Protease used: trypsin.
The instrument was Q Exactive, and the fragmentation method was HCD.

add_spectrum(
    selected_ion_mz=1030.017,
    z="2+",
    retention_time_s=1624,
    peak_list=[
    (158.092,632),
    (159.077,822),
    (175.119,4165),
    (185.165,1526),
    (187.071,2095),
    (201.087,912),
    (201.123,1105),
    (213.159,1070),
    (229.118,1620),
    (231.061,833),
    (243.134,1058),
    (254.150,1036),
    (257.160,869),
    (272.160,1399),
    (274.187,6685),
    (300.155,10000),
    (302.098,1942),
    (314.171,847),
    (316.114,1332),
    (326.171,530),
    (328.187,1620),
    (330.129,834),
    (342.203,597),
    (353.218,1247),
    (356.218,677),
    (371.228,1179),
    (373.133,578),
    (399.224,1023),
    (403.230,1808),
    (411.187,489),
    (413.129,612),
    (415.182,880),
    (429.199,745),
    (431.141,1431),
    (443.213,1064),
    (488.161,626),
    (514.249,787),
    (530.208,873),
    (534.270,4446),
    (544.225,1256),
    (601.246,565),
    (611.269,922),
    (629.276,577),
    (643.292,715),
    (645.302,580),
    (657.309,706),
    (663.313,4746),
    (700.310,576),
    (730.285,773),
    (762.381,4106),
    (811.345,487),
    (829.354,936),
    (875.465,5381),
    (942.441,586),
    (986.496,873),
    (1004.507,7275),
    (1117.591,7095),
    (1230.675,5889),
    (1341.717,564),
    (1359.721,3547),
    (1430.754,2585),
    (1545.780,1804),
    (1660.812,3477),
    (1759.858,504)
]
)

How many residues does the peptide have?
The peptide has 18 residues.

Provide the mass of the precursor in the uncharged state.
The expression (m/z − 1.00728) × 2 evaluates to 2058.019 Da.

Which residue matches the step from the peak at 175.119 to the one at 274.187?
The separation is 99.068, consistent with valine (V) at residue mass 99.068.

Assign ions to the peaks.
175.119 y1 +R | 274.187 y2 +V | 403.230 y3 +E | 534.270 y4 +M | 663.313 y5 +E | 762.381 y6 +V | 875.465 y7 +L | 1004.507 y8 +E | 1117.591 y9 +L | 1230.675 y10 +L | 1359.721 y11 +E | 1430.754 y12 +A | 1545.780 y13 +D | 1660.812 y14 +D | 187.071 b2 +AD | 300.155 b3 +L | 399.224 b4 +V | 514.249 b5 +D | 629.276 b6 +D | 700.310 b7 +A | 829.354 b8 +E | 942.441 b9 +L | 158.092 y1-NH3 | 257.160 y2-NH3 | 645.302 y5-H2O | 986.496 y8-H2O | 1341.717 y11-H2O | 611.269 b6-H2O | 811.345 b8-H2O | 159.077 a2 | 272.160 a3 | 371.228 a4 | 185.165 internal-LV-CO | 201.087 internal-AE | 201.123 internal-DL-CO | 213.159 internal-LV | 229.118 internal-DL | 231.061 internal-DD | 243.134 internal-EL | 302.098 internal-DDA | 314.171 internal-AEL | 316.114 internal-DAE | 328.187 internal-DLV | 330.129 internal-VDD | 342.203 internal-ELV | 356.218 internal-ELL | 429.199 internal-DAEL | 431.141 internal-DDAE | 443.213 internal-DLVD

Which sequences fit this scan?
* ADLVDDAELLELVEMEVR - 0.99

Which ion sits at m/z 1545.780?
m/z 1545.780 = y13; the last 13 residues (DAELLELVEMEVR), charge 1+.

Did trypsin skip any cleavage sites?
Missed sites: 0.

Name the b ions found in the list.
b2, b3, b4, b5, b6, b7, b8 and b9.

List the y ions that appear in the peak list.
y1, y2, y3, y4, y5, y6, y7, y8, y9, y10, y11, y12, y13 and y14.